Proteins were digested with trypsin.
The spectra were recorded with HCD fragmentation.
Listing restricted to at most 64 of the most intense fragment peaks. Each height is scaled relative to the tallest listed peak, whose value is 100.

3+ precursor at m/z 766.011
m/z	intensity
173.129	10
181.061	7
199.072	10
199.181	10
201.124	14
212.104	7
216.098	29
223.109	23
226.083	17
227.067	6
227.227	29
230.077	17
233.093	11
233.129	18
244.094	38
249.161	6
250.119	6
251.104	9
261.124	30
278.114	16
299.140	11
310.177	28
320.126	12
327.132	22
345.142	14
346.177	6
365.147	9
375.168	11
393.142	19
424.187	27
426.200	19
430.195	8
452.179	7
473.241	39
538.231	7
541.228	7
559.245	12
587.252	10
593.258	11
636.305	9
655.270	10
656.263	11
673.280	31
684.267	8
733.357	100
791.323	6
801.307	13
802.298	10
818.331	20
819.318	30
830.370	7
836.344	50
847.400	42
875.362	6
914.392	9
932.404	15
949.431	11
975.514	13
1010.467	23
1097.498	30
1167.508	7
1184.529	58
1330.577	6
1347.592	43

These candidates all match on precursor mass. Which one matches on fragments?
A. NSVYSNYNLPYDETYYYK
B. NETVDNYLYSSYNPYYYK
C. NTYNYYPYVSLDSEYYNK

Candidate B. A count of matched b and y ions gives 3 for A, 14 for B and 3 for C.

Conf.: very high
Peak annotations:
int TV-CO: 173.129
int TV: 201.124
int NP: 212.104
a2: 216.098
int YS-CO: 223.109
b2-H2O: 226.083
b2-NH3: 227.067
int DN: 230.077
int YS-H2O: 233.093
int PY-CO: 233.129
b2: 244.094
int NY-CO: 250.119
int YS: 251.104
int PY: 261.124
int NY: 278.114
y2: 310.177
b3-H2O: 327.132
b3: 345.142
int SYN: 365.147
int YNP: 375.168
int DNY: 393.142
int PYY: 424.187
b4-H2O: 426.200
int TVDN: 430.195
int SSYN: 452.179
y3: 473.241
int YNPY: 538.231
b5-H2O: 541.228
int PYYY: 587.252
y4: 636.305
b6-H2O: 655.270
b6: 673.280
y5: 733.357
b7-H2O: 818.331
b7-NH3: 819.318
y6-NH3: 830.370
b7: 836.344
y6: 847.400
b8-NH3: 932.404
b8: 949.431
y7: 1010.467
y8: 1097.498
y9-NH3: 1167.508
y9: 1184.529
y10-NH3: 1330.577
y10: 1347.592